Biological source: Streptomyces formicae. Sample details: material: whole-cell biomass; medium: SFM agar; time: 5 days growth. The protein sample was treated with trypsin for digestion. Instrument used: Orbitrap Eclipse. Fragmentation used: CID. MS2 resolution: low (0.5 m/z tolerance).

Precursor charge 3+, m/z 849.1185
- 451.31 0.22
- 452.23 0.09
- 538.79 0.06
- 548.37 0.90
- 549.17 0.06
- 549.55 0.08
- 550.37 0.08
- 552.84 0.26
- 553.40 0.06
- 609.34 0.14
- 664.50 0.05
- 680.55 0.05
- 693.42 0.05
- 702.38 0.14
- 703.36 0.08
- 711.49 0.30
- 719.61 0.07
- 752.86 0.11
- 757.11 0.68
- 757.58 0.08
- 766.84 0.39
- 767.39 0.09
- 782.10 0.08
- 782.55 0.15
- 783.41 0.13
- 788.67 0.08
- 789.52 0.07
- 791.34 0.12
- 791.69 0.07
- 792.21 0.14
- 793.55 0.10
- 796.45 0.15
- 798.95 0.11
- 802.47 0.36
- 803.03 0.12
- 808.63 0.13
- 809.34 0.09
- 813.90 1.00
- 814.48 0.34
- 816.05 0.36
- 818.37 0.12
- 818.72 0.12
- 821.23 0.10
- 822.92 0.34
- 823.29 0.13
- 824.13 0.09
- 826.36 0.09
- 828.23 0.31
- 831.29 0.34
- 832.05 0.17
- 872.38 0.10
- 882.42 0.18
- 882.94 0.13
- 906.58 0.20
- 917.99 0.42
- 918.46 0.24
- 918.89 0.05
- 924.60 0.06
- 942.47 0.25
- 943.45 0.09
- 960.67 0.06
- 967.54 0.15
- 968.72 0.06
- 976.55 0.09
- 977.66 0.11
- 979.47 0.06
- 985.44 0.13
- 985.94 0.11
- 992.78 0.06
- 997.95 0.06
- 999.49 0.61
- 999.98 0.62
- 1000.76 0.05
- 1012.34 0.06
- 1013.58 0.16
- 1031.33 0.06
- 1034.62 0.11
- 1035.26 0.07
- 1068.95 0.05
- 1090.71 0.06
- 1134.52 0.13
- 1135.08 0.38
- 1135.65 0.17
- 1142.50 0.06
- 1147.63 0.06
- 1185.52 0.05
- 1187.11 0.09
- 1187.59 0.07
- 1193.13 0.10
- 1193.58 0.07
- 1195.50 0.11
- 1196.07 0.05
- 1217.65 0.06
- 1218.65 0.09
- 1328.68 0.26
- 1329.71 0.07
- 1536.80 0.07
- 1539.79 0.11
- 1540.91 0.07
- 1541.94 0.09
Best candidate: [+304.2071]-YITGVEHIWEAC[+57.0215]AYPK[+304.2071]
Confidence: 99%
PTMs: a TMTpro tag on the N-terminus, carbamidomethylation on C12 and a TMTpro tag on K16
Formula: C106[13C]14H179N23[15N]4O31S
Calculated mass: 2544.3332 Da
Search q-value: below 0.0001
Taxon: Streptomyces formicae
Precursor neutral mass: 2544.334 Da
Order not shown by the fragments: Y1-E6
Marked peaks:
* 548.37 = y2
* 999.98 = b14^2+
* 917.99 = b13^2+
* 766.84 = b10^2+
* 802.47 = b11^2+
* 711.49 = y3
* 552.84 = b7^2+
* 1328.68 = y8
* 942.47 = y5
* 451.31 = y1
* 882.42 = b12^2+
* 1013.58 = y6
* 967.54 = b6
* 782.55 = y4
* 609.34 = b8^2+
* 702.38 = b9^2+
* 793.55 = b11-18^2+
* 943.45 = y5 iso1
* 452.23 = y1 iso1
* 1329.71 = y8 iso1
* 549.17 = y2 iso1
* 1217.65 = b8
* 553.40 = a2
* 1142.50 = y7
* 968.72 = b6 iso1
* 664.50 = b3-18